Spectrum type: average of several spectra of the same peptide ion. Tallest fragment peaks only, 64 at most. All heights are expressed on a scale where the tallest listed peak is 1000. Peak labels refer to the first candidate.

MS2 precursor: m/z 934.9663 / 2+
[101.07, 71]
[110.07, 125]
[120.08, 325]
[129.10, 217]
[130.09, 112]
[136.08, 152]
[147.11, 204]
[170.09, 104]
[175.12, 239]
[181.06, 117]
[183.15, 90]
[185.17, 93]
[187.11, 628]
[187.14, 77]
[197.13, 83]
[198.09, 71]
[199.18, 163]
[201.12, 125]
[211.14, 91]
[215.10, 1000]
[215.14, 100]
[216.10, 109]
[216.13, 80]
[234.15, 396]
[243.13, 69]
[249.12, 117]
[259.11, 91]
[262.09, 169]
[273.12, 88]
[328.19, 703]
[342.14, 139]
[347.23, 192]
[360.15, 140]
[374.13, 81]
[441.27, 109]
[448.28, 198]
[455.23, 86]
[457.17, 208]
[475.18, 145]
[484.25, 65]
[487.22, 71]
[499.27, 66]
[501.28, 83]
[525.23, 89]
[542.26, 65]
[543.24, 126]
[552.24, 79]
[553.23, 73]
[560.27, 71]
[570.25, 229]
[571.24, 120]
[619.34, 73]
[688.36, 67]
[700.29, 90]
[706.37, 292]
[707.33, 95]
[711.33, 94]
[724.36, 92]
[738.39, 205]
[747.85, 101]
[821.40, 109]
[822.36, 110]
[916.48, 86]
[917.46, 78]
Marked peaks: 129.10 is y1-H2O, 130.09 is y1-NH3, 147.11 is y1, 187.11 is a2, 187.14 is int. TL-CO, 197.13 is int. TL-H2O, 198.09 is int. NT-H2O, 201.12 is int. LS, 215.10 is b2, 215.14 is int. TL, 216.10 is int. NT, 216.13 is y2-H2O, 234.15 is y2, 259.11 is int. SGN, 273.12 is int. GNT, 328.19 is b3, 347.23 is y3, 360.15 is int. SGNT, 374.13 is int. DSGN, 441.27 is b4, 448.28 is y4, 619.34 is y6, 688.36 is y7-H2O, 706.37 is y7, 821.40 is y8, 822.36 is b7, 916.48 is y9-H2O
Rank 1: DVLIVEDIIDSGNTLSK plus a potassium ion in place of a proton (+37.956 Da), site not determined, 0.99
Source protein: Hypoxanthine phosphoribosyltransferase (hpt, P0A9M2) | Location: 94-110

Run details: The sample under study is from Escherichia coli. Fragmentation by HCD.